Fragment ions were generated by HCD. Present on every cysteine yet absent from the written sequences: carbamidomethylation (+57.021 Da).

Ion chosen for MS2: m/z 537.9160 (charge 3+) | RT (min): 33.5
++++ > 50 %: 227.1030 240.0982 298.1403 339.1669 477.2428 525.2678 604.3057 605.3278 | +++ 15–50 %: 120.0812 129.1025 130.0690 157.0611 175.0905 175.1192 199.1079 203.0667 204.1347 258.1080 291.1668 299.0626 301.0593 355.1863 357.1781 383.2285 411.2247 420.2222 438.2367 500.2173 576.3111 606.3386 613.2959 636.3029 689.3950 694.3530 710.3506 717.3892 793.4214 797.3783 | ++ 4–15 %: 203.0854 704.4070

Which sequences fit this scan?
1. MAPEAISDSGQSFSGK: secure

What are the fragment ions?
298.14: int APE; 525.27: y5; 291.17: y3; 175.09: a2; 129.10: y1-H2O; 710.35: y7; 500.22: b5; 204.13: y2; 438.24: y4; 797.38: y8; 411.22: int PEAI; 636.30: y6-NH3; 613.30: b6; 420.22: y4-H2O; 120.08: F immonium; 203.09: b2

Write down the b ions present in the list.
b2, b5 and b6.

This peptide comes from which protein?
Calcium/calmodulin-dependent protein kinase kinase 1 (CAMKK1, Q8N5S9), residues 317 to 332.

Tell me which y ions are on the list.
y2, y3, y4, y5, y7 and y8.